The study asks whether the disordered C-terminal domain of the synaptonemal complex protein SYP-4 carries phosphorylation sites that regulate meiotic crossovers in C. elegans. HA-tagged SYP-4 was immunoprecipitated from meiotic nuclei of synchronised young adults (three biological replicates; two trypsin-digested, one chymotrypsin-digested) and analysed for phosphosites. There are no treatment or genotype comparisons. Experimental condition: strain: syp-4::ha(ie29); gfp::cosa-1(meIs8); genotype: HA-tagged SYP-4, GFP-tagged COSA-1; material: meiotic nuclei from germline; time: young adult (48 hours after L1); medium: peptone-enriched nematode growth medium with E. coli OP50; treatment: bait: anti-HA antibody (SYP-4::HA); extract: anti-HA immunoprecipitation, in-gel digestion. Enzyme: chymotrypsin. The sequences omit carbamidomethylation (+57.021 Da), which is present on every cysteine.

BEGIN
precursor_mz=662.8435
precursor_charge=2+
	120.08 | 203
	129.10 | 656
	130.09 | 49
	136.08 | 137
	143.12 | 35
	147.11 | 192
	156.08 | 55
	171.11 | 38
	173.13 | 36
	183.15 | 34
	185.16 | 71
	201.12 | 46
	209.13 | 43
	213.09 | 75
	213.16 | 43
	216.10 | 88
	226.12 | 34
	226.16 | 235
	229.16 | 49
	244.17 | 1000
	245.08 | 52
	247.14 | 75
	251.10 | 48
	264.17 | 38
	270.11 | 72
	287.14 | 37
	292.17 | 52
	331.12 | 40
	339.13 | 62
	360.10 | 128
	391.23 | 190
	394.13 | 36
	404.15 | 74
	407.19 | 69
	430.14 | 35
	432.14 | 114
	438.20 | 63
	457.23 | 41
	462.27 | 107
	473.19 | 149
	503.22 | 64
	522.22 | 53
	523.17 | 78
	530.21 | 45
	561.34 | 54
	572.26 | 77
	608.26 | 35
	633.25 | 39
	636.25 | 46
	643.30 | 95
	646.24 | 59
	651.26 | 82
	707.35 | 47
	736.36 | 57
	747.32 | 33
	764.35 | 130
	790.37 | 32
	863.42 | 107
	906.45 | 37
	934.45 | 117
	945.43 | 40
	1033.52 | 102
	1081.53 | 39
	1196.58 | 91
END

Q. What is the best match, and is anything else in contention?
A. KYDDEIVAFPK
ID confidence: very high, 99%

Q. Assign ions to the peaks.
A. y1 = 147.11 | y2 = 244.17 | y3 = 391.23 | y4 = 462.27 | y5 = 561.34 | y9 = 1033.52 | y10 = 1196.58 | b2 = 292.17 | b3 = 407.19 | b4 = 522.22 | b5 = 651.26 | b6 = 764.35 | b7 = 863.42 | b8 = 934.45 | b9 = 1081.53 | y1-H2O = 129.10 | y1-NH3 = 130.09 | y2-H2O = 226.16 | b5-H2O = 633.25 | b6-NH3 = 747.32 | a2 = 264.17 | a6 = 736.36 | VA-CO internal = 143.12 | VA internal = 171.11 | IV-CO internal = 185.16 | IV internal = 213.16 | DE internal = 245.08 | DDE internal = 360.10 | YDD internal = 394.13 | DEIV internal = 457.23 | DDEI internal = 473.19 | YDDE internal = 523.17 | imm. F = 120.08 | imm. Y = 136.08

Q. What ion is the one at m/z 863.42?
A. What appears at m/z 863.42 is b7, namely the first 7 residues (KYDDEIV), charge 1+.